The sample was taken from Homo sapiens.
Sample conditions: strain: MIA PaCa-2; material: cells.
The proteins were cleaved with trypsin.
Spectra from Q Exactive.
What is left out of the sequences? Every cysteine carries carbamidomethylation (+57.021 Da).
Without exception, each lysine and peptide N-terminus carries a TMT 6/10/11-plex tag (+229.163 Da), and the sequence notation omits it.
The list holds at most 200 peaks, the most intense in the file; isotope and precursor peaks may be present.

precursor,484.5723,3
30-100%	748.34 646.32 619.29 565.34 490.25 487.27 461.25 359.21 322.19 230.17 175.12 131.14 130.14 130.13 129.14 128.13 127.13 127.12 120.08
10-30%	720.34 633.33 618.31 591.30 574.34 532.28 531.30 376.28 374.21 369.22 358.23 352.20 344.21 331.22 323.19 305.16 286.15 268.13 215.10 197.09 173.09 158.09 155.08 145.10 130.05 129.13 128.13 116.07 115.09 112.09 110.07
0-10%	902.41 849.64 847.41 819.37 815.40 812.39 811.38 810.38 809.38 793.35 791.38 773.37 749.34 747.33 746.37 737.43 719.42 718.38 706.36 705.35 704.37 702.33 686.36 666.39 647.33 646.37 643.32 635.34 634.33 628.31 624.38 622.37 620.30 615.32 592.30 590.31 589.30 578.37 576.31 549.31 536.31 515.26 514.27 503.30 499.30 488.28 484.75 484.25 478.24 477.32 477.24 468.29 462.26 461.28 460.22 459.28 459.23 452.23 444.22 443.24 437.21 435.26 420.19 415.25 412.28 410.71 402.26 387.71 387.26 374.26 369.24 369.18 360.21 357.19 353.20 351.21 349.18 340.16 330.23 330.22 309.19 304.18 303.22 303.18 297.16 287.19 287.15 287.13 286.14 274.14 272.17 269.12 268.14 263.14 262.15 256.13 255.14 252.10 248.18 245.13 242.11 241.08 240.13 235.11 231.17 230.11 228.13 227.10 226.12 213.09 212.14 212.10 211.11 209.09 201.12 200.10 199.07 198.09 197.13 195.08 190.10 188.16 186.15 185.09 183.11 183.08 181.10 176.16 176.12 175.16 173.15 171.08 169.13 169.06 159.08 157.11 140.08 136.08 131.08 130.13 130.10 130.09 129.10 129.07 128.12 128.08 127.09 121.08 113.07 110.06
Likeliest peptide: EMEEATASAQR
Estimated confidence: very high, 99%
PTMs: only the fixed ones
Backbone bonds with an ion: 10 of 10
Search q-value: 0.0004
Observed mass: 1450.695 Da
Order not fixed by the main ion series: none
Matched peaks:
- R-NH3 immonium, 112.09
- tag reporter, 127.12
- tag reporter, 127.13
- tag reporter, 128.12
- tag reporter, 128.13
- tag reporter, 128.13
- tag reporter, 129.13
- tag reporter, 129.14
- tag reporter, 130.13
- tag reporter, 130.13
- tag reporter, 130.14
- tag reporter, 131.14
- y1-H2O, 157.11
- y1-NH3, 158.09
- y1, 175.12
- y1 isotope, 176.12
- ASA-H2O internal, 212.10
- ASA internal, 230.11
- tag ion, 230.17
- tag ion isotope, 231.17
- SAQ-H2O internal, 269.12
- y2-NH3, 286.15
- SAQ internal, 287.13
- y2, 303.18
- a1, 331.22
- y3-NH3, 357.19
- b1, 359.21
- b1 isotope, 360.21
- y3, 374.21
- y4-H2O, 443.24
- y4-NH3, 444.22
- y4, 461.25
- a2, 462.26
- b2, 490.25
- y5-H2O, 514.27
- y5-NH3, 515.26
- y5, 532.28
- a3, 591.30
- a3 isotope, 592.30
- y6-H2O, 615.32
- b3, 619.29
- b3 isotope, 620.30
- y6, 633.33
- y6 isotope, 634.33
- y7-H2O, 686.36
- y7, 704.37
- a4, 720.34
- b4, 748.34
- b4 isotope, 749.34
- a5, 791.38
- y8-H2O, 815.40
- b5, 819.37
- b6-H2O, 902.41